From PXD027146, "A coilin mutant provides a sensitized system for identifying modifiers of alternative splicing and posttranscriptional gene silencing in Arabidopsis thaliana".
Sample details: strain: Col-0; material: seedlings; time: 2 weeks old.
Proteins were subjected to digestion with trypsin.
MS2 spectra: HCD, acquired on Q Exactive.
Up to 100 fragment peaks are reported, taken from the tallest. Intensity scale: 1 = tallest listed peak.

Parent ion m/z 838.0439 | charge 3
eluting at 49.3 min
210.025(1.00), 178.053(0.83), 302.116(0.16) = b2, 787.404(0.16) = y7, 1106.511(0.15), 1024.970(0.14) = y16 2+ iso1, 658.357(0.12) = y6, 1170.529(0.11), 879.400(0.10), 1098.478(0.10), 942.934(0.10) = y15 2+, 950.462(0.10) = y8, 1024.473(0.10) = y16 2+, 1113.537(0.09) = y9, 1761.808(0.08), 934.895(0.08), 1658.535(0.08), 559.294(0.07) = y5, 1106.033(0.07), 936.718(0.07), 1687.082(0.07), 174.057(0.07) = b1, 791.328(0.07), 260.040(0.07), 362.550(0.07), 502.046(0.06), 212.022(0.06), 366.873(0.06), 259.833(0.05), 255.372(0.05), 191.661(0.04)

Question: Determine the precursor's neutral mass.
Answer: By the relation M = (m/z − 1.00728) × 3, M is 2511.110 Da.

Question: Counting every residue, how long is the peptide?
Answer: 19 amino acid residues.

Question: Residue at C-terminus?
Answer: Arginine, R.

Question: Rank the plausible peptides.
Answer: [Acetyl]-MQYYENREKDYYEVAQGQR
How sure: 0.99

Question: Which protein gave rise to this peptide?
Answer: Filaggrin-like protein (PARCL, Q9C7W1), residues 1 to 19.

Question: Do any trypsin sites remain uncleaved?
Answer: 2 missed: after R7 and K9.

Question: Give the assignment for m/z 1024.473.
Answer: m/z 1024.473 is identified as y16 2+, representing the last 16 residues (YENREKDYYEVAQGQR), charge 2+.